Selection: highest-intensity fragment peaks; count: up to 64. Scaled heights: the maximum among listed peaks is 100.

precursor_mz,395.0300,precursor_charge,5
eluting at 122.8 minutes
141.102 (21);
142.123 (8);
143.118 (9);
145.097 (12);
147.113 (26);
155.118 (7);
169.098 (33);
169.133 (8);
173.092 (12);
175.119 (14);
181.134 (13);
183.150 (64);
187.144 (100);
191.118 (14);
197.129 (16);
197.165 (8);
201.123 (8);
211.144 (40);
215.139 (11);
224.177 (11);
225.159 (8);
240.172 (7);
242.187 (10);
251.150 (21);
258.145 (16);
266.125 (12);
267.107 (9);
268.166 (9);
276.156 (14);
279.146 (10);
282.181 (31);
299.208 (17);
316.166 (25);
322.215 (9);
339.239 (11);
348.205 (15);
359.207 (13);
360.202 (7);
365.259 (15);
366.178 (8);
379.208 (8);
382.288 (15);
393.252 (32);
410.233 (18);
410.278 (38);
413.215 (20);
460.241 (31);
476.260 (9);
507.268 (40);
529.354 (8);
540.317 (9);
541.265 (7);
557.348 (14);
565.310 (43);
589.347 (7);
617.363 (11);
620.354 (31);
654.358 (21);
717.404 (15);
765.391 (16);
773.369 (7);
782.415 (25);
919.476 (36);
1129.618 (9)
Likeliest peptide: KLPAFATIPIHQLQHEK (prob. 0.99)
Modifications: none
Formula: C92H147N25O23
Theoretical neutral mass: 1970.1102 Da
Cleavages seen: 11 of 16
Protein's organism: Homo sapiens
Precursor neutral mass: 1970.114 Da
Order not fixed by the main ion series: K1-L2, A6-I8, P9-I10, L13-Q14
Fragment matches: 147.113 [y1], 197.129 [b4-NH3++], 224.177 [b2-H2O], 225.159 [b2-NH3], 242.187 [b2], 258.145 [y2-H2O], 276.156 [y2], 282.181 [int(LPA)], 316.166 [int(PAF)], 322.215 [b3-NH3], 339.239 [b3], 348.205 [int(PIH)], 379.208 [int(IHQ)], 393.252 [b4-NH3], 410.278 [b4], 413.215 [y3], 460.241 [y7++], 476.260 [int(PIHQ)], 507.268 [int(HQLQ)], 529.354 [a5], 540.317 [b5-NH3], 557.348 [b5], 565.310 [y9++], 589.347 [int(PIHQL)], 654.358 [y5], 717.404 [int(PIHQLQ)], 765.391 [y6-NH3], 782.415 [y6], 919.476 [y7], 1129.618 [y9]

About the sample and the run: Sample species: Homo sapiens. Recorded for this sample: material: cell line; strain: OVCAR5. Digestion of the proteins employed trypsin. The peptide ions were fragmented by HCD.